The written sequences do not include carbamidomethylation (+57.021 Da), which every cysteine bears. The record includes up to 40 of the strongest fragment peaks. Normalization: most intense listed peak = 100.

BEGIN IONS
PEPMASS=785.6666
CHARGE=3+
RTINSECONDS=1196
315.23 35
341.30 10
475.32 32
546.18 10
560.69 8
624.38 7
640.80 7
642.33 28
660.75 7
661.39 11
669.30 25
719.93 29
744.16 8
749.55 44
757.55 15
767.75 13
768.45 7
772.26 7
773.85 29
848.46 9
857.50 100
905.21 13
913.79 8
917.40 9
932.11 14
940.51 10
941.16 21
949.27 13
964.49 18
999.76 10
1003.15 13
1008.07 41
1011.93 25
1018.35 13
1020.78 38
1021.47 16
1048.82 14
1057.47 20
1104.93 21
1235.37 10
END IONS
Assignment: IQVSTLDCTGCGNCQDACPAK
Estimated confidence: 0.99
Theoretical neutral mass: 2353.9759 Da | Error: +0.9 ppm | Intensity explained: 75% | Backbone bonds with an ion: 15 of 20 | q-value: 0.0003 | Organism: Acetobacterium wieringae
Peak annotations: y3 (315.23), b3 (341.30), y4 (475.32), y5 (546.18), y10++ (560.69), b6-H2O (624.38), y11++ (640.80), b6 (642.33), y6 (661.39), y12++ (669.30), y13++ (719.93), b7 (757.55), y7-NH3 (772.26), y15++ (857.50), y16++ (913.79), b8 (917.40), b17-H2O++ (932.11), b17++ (941.16), y8 (949.27), y17++ (964.49), y18++ (1008.07), b18-H2O++ (1011.93), b9 (1018.35), b18++ (1020.78), y19++ or b10-H2O (1057.47), b20++ (1104.93), b11 (1235.37)

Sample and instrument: Species in the dataset: Acetobacterium wieringae and Anaerotignum neopropionicum DSM 3847. Sample details: strain: Acetobacterium wieringae strain JM + Anaerotignum neopropionicum DSM 3847; material: cell pellet; treatment: carbon monoxide with 20 mM acetate; medium: basal medium with 1 mM formate, 0.1 g/L yeast extract, 20 mM acetate, CO/N2/CO2 (50:30:20) headspace; time: day 4; extract: SDS lysate, in-gel trypsin digest; fraction: gel slice 1. Proteins were digested with trypsin. Recorded with CID fragmentation (instrument: LTQ Orbitrap). Fragment masses are of low resolution, good to about 0.5 m/z.